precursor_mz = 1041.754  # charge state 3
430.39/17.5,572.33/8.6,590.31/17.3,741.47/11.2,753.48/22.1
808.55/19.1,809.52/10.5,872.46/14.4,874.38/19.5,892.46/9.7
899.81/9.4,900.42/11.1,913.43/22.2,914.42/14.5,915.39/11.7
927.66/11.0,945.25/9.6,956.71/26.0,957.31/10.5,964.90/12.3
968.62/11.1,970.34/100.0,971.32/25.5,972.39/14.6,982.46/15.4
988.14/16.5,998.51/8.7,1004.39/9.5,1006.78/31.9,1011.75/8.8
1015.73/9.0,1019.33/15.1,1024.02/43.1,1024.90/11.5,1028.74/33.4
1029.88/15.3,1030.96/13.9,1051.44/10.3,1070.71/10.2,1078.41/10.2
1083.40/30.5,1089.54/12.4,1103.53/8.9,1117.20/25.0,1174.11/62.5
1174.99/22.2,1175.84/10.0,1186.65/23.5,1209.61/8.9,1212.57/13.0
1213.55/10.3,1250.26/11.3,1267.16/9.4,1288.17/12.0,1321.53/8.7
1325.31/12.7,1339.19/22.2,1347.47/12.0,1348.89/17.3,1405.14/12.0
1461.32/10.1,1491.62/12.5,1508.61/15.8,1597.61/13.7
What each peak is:
| m/z | ion |
|---|---|
| 430.39 | y4 |
| 590.31 | y5 |
| 753.48 | y6 |
| 913.43 | y7 |
| 970.34 | y8 |
| 1083.40 | y9 |
| 1212.57 | y10 |
| 808.55 | y13^2+ |
| 872.46 | y14^2+ |
| 964.90 | y16^2+ |
| 1117.20 | y19^2+ |
| 1174.11 | y20^2+ |
| 1461.32 | y25^2+ |
| 1051.44 | b9 |
| 1508.61 | b14 |
| 1347.47 | b23^2+ |
| 572.33 | y5-H2O |
| 874.38 | b8-NH3 |
| 914.42 | y7 iso1 |
| 971.32 | y8 iso1 |
| 1213.55 | y10 iso1 |
Leading candidate: TTLC[Carbamidomethyl]STLNC[Carbamidomethyl]GSNAQC[Carbamidomethyl]NEEIGC[Carbamidomethyl]YC[Carbamidomethyl]PEGK
How sure: very high, 99%
Monoisotopic mass: 3122.2508 Da
Matched intensity: 44%
From protein: Sushi, von Willebrand factor type A, EGF and pentraxin domain-containing protein 1 (A0A8W8JPW8)
Residues: 497-523
Taxon: Magallana gigas
Stretches of unproven order: L3-L7, G10-S11, N12-A13, C15-E17, P24-K27

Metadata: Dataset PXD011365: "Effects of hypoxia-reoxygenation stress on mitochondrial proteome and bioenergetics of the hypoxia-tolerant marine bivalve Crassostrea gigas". The sample originates from Magallana gigas. The digesting enzyme was trypsin. Ions fragmented via CID. Fragment tolerance: 0.5 m/z.